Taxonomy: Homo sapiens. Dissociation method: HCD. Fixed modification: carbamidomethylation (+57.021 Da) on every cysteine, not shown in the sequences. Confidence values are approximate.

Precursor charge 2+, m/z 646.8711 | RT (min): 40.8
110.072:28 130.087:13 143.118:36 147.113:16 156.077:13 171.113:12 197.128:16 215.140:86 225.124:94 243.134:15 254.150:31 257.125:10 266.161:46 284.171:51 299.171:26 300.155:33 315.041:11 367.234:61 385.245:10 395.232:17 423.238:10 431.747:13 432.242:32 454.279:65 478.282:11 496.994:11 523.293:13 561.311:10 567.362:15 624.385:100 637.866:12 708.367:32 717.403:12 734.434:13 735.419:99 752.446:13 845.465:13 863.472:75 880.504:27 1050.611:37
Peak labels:
* 110.07 = imm(H)
* 130.09 = y1-NH3
* 143.12 = int. LG-CO
* 147.11 = y1
* 171.11 = int. LG
* 215.14 = a2
* 225.12 = b2-H2O
* 243.13 = b2
* 257.13 = int. QQ
* 266.16 = y2-H2O
* 284.17 = y2
* 299.17 = int. GLQ
* 300.16 = b3
* 395.23 = b4-H2O
* 432.24 = y8-NH3++
* 454.28 = y4
* 523.29 = b5-H2O
* 567.36 = y5
* 624.39 = y6
* 637.87 = prec-H2O++
* 708.37 = b7-H2O
* 735.42 = y7-NH3
* 752.45 = y7
* 863.47 = y8-NH3
* 880.50 = y8
* 1050.61 = y10
Assignment: ELGLQQGIGLHK, secure, 99%
Modified residues: none; Elemental formula: C57H97N17O17; Precursor error: +2.2 ppm; Bonds covered: 9 of 11; Protein: Ataxin-1 (ATXN1, P54253); Measured neutral mass: 1291.728 Da